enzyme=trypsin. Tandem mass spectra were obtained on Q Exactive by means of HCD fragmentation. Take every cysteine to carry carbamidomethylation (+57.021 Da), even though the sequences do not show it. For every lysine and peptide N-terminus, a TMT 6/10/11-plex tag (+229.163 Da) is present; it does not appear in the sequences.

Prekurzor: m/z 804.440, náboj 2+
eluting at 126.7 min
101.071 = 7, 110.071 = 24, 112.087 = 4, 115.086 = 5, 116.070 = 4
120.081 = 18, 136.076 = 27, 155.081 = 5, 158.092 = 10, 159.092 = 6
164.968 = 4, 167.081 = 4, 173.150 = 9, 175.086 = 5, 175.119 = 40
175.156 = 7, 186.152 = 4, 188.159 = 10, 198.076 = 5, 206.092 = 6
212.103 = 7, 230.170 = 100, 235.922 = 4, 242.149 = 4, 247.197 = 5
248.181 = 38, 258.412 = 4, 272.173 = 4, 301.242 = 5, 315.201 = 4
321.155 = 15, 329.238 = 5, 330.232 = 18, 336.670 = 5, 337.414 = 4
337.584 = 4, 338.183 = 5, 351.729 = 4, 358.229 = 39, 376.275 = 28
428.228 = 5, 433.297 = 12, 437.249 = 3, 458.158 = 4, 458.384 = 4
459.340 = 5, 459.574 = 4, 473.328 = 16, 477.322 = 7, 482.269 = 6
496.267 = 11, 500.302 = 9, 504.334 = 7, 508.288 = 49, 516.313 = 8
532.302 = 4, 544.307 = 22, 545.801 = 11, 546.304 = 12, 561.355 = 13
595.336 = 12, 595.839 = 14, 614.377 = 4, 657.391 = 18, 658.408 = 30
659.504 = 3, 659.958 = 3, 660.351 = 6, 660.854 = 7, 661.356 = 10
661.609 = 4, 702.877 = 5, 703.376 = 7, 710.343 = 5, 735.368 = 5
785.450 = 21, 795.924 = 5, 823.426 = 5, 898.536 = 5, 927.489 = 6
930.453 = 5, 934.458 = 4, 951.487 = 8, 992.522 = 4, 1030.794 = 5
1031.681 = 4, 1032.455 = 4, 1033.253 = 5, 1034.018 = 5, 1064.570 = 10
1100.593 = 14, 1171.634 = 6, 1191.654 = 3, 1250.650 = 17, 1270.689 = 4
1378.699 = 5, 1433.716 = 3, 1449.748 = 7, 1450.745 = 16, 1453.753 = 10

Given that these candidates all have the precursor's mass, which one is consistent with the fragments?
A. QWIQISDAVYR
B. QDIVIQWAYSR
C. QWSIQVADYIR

The answer is A. Matched b and y ion counts: 17 for A, 3 for B and 5 for C.

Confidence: 0.99
Annotated peaks: 230.170 [tag ion]; 508.288 [y_4]; 175.119 [y_1]; 358.229 [b_1]; 136.076 [Y immonium]; 544.307 [b_2]; 785.450 [b_4]; 330.232 [a_1]; 657.391 [b_3]; 1250.650 [y_10]; 321.155 [y_2-NH3]; 1100.593 [b_7]; 1064.570 [y_9]; 158.092 [y_1-NH3]; 951.487 [y_8]; 516.313 [a_2]; 101.071 [Q immonium]; 159.092 [W immonium]; 1171.634 [b_8]; 428.228 [int. WIQ]; 898.536 [b_5]; 338.183 [y_2]; 710.343 [y_6]; 795.924 [precursor-NH3++]; 823.426 [y_7]; 934.458 [y_8-NH3]; 112.087 [R-NH3 immonium]; 1270.689 [b_9]; 437.249 [y_3]